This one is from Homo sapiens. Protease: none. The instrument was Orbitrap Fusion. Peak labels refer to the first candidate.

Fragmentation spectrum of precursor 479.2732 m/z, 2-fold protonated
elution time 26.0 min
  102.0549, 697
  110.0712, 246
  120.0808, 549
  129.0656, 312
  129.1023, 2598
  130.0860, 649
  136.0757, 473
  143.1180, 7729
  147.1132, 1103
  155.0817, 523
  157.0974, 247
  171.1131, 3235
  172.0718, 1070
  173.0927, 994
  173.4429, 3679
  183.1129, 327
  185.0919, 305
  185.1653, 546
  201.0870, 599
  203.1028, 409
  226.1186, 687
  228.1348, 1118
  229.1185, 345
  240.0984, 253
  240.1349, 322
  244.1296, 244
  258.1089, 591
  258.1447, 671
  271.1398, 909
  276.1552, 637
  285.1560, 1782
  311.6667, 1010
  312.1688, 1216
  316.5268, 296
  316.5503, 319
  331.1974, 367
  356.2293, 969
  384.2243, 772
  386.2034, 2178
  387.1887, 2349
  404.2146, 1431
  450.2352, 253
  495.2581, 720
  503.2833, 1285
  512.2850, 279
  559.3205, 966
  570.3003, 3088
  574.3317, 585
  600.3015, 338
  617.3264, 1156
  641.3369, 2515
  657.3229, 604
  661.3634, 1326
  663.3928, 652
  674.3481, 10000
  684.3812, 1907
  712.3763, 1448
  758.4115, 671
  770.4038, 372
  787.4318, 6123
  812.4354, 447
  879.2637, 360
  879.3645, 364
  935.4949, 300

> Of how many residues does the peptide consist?
Length: 9 residues.

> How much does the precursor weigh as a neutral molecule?
With 1.00728 as the proton mass, (m/z − 1.00728) × 2 = 956.532 Da.

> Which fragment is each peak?
y1 +K: 147.1132
y2 +E: 276.1552
y3 +Q: 404.2146
y4 +V: 503.2833
y5 +N: 617.3264
y6 +G: 674.3481
y7 +I: 787.4318
b2 +AV: 171.1131
y1-H2O: 129.1023
y1-NH3: 130.0860
y2-H2O: 258.1447
y3-H2O: 386.2034
y3-NH3: 387.1887
y5-NH3: 600.3015
y6-NH3: 657.3229
y7-NH3: 770.4038
a2: 143.1180
int. GN: 172.0718
int. VQ: 228.1348
int. QE-H2O: 240.0984
int. QE: 258.1089
int. GNV: 271.1398
int. IGN: 285.1560
int. VIGN: 384.2243
immonium E: 102.0549

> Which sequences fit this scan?
AVIGNVQEK (near certain)

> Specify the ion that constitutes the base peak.
The m/z 674.3481 peak is y6, meaning the last 6 residues (GNVQEK), charge 1+.